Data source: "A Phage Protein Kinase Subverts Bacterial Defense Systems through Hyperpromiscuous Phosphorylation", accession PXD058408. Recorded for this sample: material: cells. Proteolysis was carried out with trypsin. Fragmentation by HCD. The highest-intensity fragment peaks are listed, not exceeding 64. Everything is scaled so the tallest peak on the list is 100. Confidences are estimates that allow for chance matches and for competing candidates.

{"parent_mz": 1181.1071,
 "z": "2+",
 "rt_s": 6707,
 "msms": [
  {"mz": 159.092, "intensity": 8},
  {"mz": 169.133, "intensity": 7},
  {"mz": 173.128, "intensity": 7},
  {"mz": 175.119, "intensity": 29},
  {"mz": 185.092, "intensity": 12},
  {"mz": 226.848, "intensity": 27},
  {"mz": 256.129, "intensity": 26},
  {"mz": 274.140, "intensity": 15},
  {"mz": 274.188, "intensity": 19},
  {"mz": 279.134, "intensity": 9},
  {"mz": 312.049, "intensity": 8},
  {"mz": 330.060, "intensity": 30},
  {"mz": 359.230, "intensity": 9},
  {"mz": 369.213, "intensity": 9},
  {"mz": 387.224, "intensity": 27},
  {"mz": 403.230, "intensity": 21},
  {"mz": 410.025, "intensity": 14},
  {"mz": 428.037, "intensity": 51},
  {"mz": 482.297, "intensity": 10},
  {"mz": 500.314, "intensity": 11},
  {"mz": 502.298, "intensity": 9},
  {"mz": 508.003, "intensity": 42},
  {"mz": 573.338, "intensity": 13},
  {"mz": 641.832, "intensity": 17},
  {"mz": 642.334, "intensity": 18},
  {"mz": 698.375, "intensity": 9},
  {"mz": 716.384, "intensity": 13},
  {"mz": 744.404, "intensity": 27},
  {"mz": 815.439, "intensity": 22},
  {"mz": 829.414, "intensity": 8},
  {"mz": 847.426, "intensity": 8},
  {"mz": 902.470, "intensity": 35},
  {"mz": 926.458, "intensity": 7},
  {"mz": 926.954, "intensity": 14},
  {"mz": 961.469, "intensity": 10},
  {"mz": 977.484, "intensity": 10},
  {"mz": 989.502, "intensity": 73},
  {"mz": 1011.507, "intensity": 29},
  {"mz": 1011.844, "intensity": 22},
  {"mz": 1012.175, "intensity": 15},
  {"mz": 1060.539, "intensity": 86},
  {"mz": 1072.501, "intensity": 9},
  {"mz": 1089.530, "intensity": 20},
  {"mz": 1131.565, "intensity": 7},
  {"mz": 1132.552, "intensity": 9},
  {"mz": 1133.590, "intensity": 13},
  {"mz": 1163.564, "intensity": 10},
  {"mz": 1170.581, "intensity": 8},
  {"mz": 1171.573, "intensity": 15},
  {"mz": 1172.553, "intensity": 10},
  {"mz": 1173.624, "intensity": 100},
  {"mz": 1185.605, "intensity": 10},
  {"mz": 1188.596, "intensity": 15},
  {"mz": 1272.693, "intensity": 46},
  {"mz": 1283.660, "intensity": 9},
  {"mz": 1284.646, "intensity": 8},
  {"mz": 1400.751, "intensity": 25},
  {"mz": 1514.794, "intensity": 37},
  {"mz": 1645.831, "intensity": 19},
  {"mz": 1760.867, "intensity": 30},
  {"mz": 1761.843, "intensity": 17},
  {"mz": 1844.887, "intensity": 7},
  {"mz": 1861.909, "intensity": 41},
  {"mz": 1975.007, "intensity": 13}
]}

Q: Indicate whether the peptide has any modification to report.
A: No reportable modification.

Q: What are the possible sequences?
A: TTALLTDMNQVLASSAGNAVEVR [high, 99%]

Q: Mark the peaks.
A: y1 175.119, y2 274.188, y3 403.230, y4 502.298, y5 573.338, y7 744.404, y8 815.439, y9 902.470, y10 989.502, y11 1060.539, y12 1173.624, y13 1272.693, y14 1400.751, y15 1514.794, y16 1645.831, y17 1760.867, y18 1861.909, y19 1975.007, b3 274.140, b4 387.224, b5 500.314, b7 716.384, b8 847.426, b9 961.469, b10 1089.530, b11 1188.596, y18-NH3 1844.887, b2-H2O 185.092, b3-H2O 256.129, b4-H2O 369.213, b5-H2O 482.297, b7-H2O 698.375, b8-H2O 829.414, b10-NH3 1072.501, b11-H2O 1170.581, b11-NH3 1171.573, b12-H2O 1283.660, b12-NH3 1284.646, a4 359.230

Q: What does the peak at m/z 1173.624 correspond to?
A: You are looking at y12 at m/z 1173.624, which corresponds to the last 12 residues (LASSAGNAVEVR), charge 1+.

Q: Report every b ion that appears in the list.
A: b3, b4, b5, b7, b8, b9, b10 and b11.

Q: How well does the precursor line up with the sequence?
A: Referenced to the computed m/z of 1181.1076, the error is -0.4 ppm.